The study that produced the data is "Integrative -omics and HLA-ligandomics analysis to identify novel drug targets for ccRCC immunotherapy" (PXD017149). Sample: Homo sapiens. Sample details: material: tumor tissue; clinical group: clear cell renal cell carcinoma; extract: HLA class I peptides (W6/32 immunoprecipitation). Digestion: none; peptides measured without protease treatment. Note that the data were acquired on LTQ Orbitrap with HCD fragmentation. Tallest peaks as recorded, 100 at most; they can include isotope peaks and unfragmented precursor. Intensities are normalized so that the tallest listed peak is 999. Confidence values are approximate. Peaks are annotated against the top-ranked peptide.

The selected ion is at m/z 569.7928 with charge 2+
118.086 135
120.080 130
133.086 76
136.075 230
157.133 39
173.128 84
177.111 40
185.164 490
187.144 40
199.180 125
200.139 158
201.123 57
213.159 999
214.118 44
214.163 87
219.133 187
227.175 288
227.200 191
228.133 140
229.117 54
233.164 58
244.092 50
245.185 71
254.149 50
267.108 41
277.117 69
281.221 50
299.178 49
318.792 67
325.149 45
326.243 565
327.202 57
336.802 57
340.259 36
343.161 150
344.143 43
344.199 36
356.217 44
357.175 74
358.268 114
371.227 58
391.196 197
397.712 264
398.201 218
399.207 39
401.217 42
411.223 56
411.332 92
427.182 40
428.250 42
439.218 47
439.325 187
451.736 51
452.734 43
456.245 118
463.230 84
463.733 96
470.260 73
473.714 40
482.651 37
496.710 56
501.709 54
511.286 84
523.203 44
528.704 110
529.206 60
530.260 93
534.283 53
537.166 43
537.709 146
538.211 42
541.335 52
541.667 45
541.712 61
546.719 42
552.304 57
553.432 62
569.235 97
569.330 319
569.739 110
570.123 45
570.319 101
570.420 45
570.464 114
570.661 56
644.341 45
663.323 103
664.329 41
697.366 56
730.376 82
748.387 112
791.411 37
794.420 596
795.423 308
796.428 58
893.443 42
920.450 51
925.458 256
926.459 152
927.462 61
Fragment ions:
136.075	immonium Y
391.196	b3
219.133	y2
200.139	a2
228.133	b2
118.086	y1
120.080	immonium F
748.387	y7
730.376	y7-18
201.123	y2-18
920.450	b8
644.341	b6
893.443	y8-18
791.411	b7
ID: NLYPGVFETV (99%)
Chemical formula: C54H79N11O16 | Precursor error: +0.4 ppm | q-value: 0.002 | Protein match: Coagulation factor VIII (F8, P00451) | Location: 1996-2005 | Protein's organism: Homo sapiens | Observed mass: 1137.571 Da